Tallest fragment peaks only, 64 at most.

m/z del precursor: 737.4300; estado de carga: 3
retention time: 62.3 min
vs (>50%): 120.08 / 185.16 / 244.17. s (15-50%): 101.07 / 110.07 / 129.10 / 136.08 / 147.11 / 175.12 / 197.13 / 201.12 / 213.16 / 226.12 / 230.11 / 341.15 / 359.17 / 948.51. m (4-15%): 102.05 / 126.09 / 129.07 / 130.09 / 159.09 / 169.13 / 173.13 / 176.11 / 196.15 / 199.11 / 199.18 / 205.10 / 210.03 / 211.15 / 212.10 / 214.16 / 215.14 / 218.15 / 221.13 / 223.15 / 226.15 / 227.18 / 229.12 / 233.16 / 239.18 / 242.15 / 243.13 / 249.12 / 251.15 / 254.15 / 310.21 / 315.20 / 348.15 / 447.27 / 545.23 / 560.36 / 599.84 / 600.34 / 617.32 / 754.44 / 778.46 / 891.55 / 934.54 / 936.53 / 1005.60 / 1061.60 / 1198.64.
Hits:
  VLFTQLPVLHIFAINSTAPK with an M+1 precursor (0.90)
Monoisotopic mass: 2208.2671 Da; Intensity explained: 66%; Source protein: Dynein axonemal heavy chain 8 (DNAH8, Q96JB1); Location: 4424-4443; Taxon: Homo sapiens; Observed mass: 2209.268 Da (M+1 peak)
Fragment matches: y1 = 147.11 | y2 = 244.17 | y3 = 315.20 | y6 = 617.32 | y9 = 948.51 | y10 = 1061.60 | y11 = 1198.64 | y11++ = 599.84 | y14++ = 754.44 | b2 = 213.16 | y1-H2O = 129.10 | y1-NH3 = 130.09 | y2-H2O = 226.15 | a2 = 185.16 | internal PV-CO = 169.13 | internal PV = 197.13 | internal LP = 211.15 | internal TQ-H2O = 212.10 | internal QL-CO = 214.16 | internal FT-CO = 221.13 | internal LH-CO = 223.15 | internal TQ = 230.11 | internal QL = 242.15 | internal FT = 249.12 | internal LH = 251.15 | internal LPV = 310.21 | internal PVLH = 447.27 | internal PVLHI = 560.36 | imm Q = 101.07 | imm H = 110.07 | imm F = 120.08

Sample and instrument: Sample from Homo sapiens. Sample conditions: material: ejaculated spermatozoa. The proteins underwent trypsin digestion. The fragmentation method was HCD.